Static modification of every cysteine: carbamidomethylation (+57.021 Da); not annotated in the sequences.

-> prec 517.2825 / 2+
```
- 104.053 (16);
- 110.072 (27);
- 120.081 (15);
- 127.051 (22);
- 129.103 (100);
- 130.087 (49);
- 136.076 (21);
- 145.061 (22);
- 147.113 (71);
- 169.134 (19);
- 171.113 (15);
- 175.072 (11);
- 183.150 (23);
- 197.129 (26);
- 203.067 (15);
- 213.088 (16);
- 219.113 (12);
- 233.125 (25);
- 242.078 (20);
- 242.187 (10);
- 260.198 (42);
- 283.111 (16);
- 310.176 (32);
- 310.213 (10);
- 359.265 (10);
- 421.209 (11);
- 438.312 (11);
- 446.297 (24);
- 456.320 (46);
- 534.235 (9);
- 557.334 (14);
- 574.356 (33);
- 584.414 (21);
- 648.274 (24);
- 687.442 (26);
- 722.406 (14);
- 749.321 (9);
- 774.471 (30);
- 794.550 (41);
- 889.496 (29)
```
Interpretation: GSDSLQSVLK
Estimated probability: 99%
Next best: none
Modifications: none
Error: +5.1 ppm
Share of listed intensity explained: 51%
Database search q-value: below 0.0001
Neutral mass: 1032.550 Da
Order taken from the database: G1-S2
Annotated peaks: 147.113 y1, 260.198 y2, 359.265 y3, 446.297 y4, 574.356 y5, 687.442 y6, 774.471 y7, 889.496 y8, 145.061 b2, 129.103 y1-H2O, 130.087 y1-NH3, 242.187 y2-H2O, 557.334 y5-NH3, 127.051 b2-H2O, 242.078 b3-H2O
Probable second peptide in the scan: TPDSPHNFCTDPIKPVIK, charge 4, m/z 517.27; its peaks: 456.320 y4, 584.414 y5, 749.321 b7, 794.550 y7

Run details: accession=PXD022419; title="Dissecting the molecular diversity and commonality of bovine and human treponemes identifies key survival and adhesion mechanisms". The digest was prepared with trypsin. Spectrometer: Q Exactive.